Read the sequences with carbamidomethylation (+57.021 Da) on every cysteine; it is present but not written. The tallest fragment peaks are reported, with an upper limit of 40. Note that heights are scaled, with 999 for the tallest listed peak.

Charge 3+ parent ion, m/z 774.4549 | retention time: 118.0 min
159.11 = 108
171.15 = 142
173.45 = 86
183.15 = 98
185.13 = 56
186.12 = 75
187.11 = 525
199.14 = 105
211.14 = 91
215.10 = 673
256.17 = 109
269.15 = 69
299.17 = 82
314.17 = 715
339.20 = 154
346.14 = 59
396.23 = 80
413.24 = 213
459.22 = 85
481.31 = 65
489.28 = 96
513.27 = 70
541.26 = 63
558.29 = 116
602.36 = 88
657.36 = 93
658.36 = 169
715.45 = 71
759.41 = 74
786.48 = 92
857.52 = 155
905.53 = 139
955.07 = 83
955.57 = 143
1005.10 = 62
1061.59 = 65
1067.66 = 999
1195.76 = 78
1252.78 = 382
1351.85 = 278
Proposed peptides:
1. DVVVVGSSNIVGKPIAALILNSR (0.99)
Calculated mass: 2320.3478 Da | Cleavages seen: 13 of 22 | Protein match: Bifunctional protein FolD (folD, Q8RDM4) | Location: 159-181 | Order taken from the database: D1-V2, G6-I10, P14-I15, L20-R23
Fragment annotation: y4 = 489.28, y5 +I = 602.36, y6 +L = 715.45, y7 +A = 786.48, y8 +A = 857.52, y10 +PI = 1067.66, y11 +K = 1195.76, y12 +G = 1252.78, y13 +V = 1351.85, y18++ = 905.53, y19++ +V = 955.07, b2 +DV = 215.10, b3 +V = 314.17, b4 +V = 413.24, a2 = 187.11, int VV-CO = 171.15, int PI-CO = 183.15, int IA = 185.13, int GK = 186.12, int VV = 199.14, int PI = 211.14, int VVG = 256.17, int GSSN = 346.14, y19++ isotope = 955.57

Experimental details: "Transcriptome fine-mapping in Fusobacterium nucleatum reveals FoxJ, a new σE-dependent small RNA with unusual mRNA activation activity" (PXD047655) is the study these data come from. Sample species: Fusobacterium nucleatum subsp. nucleatum ATCC 23726. Digestion was done with trypsin. Data were collected with HCD fragmentation on Orbitrap Fusion.